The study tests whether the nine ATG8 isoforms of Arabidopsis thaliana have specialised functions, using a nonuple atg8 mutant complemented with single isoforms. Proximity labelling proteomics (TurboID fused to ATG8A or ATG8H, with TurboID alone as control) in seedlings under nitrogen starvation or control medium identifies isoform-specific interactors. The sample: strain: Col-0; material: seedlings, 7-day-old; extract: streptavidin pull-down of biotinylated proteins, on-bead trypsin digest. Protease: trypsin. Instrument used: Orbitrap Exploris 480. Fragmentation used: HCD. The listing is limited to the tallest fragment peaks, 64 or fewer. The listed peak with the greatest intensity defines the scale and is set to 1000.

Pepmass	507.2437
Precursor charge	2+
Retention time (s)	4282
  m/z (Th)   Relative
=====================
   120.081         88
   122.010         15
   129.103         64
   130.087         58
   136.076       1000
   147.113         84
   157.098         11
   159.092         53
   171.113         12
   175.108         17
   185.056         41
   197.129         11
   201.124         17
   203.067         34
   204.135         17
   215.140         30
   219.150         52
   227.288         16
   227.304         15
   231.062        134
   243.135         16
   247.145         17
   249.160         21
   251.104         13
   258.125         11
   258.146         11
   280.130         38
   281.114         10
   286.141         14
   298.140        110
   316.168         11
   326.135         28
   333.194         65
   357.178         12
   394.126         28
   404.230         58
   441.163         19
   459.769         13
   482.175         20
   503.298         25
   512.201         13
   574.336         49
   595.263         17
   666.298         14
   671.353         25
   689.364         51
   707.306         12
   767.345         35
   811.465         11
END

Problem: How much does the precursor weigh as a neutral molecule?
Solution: Neutral mass: 1012.473 Da; formula: (m/z − 1.00728) × 2.

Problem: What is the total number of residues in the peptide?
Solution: 9 residues.

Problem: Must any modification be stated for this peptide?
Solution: Yes, record methylthio (MMTS) blocking on C6.

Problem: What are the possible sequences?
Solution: VFTAIC(+45.99)EGK (0.99)

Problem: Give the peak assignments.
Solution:
147.113 y1+
204.135 y2+
482.175 y4+
595.263 y5+
666.298 y6+
767.345 y7+
247.145 b2+
129.103 y1-H2O+
130.087 y1-NH3+
219.150 a2+
120.081 imm F

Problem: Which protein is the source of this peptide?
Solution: Phenylalanine ammonia-lyase 1 (PAL1, P35510), residues 697 to 705; number of other genes with the same peptide: 1.

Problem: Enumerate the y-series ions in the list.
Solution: y1, y2, y4, y5, y6 and y7.

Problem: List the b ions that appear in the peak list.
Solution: b2.